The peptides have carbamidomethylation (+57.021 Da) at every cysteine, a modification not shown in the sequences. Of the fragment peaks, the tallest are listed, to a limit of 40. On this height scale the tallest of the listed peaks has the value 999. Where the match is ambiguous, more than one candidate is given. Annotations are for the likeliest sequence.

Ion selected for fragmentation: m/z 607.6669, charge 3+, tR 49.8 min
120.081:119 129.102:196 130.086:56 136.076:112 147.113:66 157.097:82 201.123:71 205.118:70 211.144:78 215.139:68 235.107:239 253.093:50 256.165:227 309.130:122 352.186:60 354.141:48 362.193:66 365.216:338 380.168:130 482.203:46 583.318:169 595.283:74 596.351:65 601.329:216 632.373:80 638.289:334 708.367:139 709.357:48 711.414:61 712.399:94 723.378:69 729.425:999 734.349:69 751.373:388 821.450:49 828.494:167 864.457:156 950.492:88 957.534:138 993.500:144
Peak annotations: 129.102: a1; 130.086: y1-17; 147.113: y1; 157.097: b1; 253.093: int. HD; 354.141: int. THD; 365.216: y6^2; 482.203: int. QTHD; 583.318: int. PTRLD; 632.373: y5; 638.289: b5; 711.414: y6-18; 712.399: y6-17; 723.378: a6; 729.425: y6; 734.349: b6-17; 751.373: b6; 828.494: y7; 864.457: b7; 957.534: y8; 993.500: b8
Best match: [Carbamyl]-LQTHDIIEVPTRLDK
P(correct): 0.99
PTMs: carbamylation on the N-terminus
Precursor mass error: -0.2 ppm
From protein: WASH complex subunit 5 (WASHC5, Q12768)
Location: 644-658
Organism: Homo sapiens

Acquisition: The biological material was derived from Homo sapiens. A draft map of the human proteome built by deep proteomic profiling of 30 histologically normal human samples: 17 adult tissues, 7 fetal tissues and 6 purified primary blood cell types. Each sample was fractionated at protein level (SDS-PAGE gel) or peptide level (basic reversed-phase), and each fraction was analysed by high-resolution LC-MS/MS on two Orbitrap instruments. The enzyme used for digestion was trypsin. Dissociation method: HCD.